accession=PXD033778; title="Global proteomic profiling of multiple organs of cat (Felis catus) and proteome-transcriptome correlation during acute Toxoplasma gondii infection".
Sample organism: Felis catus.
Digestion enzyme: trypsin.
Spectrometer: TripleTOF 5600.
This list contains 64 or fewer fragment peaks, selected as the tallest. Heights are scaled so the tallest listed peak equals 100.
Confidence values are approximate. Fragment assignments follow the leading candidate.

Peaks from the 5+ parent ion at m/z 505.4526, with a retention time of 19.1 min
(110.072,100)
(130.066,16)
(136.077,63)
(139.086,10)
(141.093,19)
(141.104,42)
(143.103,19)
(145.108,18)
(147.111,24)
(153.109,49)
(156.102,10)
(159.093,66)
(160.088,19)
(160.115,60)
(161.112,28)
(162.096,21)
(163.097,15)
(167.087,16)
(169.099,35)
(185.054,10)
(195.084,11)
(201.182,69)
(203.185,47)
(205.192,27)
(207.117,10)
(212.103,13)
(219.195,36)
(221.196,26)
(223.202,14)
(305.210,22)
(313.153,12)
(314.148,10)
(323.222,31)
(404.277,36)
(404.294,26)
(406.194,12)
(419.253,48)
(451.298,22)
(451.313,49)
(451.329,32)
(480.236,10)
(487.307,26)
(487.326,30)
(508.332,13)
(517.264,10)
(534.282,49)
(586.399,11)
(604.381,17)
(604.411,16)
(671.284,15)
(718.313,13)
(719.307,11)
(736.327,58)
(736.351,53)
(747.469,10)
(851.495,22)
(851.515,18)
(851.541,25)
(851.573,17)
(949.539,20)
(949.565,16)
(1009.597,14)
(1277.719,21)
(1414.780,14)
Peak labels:
ion	m/z
y(1) +K[iTRAQ8plex]	451.313
y(5)	949.539
b(1) +[iTRAQ8plex]-N	419.253
b(2) +D	534.282
b(4) +SD	736.351
b(2)-17	517.264
b(4)-17	719.307
imm(H)	110.072
imm(Y)	136.077
imm(W)	159.093
tag ion	305.210
Peptide matches:
1. [iTRAQ8plex]-NDSDPAYGQQGHPNTWK[iTRAQ8plex]	fairly high, 90%
Formula: C96[13C]14H163N31[15N]2O35; Mass error: -5.3 ppm; Share of listed intensity explained: 29%; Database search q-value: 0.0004; Taxon: Felis catus; Measured neutral mass: 2522.227 Da; Order not fixed by the main ion series: S3-D4, P5-H12, P13-W16